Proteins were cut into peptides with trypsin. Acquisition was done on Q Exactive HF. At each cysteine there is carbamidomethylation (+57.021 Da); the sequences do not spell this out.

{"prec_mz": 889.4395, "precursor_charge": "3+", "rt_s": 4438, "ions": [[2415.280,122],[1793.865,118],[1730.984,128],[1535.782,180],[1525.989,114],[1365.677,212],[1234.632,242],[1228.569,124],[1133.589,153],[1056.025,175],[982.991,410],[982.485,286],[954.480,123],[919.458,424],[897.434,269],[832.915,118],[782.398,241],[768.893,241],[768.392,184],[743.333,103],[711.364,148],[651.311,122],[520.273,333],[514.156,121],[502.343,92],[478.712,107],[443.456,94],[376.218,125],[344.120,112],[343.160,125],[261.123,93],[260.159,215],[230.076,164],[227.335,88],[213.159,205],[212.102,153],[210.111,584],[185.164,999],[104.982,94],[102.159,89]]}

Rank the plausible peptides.
VINDNFGIEEGLMTTIHAYTATQK
Estimated probability: 0.99
Other candidates: -

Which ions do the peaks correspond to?
a2 at 185.164; b2 at 213.159; internal-ND at 230.076; internal-IND at 343.160; internal-NDN at 344.120; y3 at 376.218; y6 at 711.364; b7-NH3 at 743.333; y14++ at 768.392; y14++ M+1 at 768.893; y7 at 782.398; y15++ at 832.915; y16++ at 897.434; y8 at 919.458; y18++ at 982.485; y18++ M+1 at 982.991; y19++ at 1056.025; y10 at 1133.589; y11 at 1234.632; y12 at 1365.677; y14 at 1535.782; y16 at 1793.865

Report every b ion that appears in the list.
b2.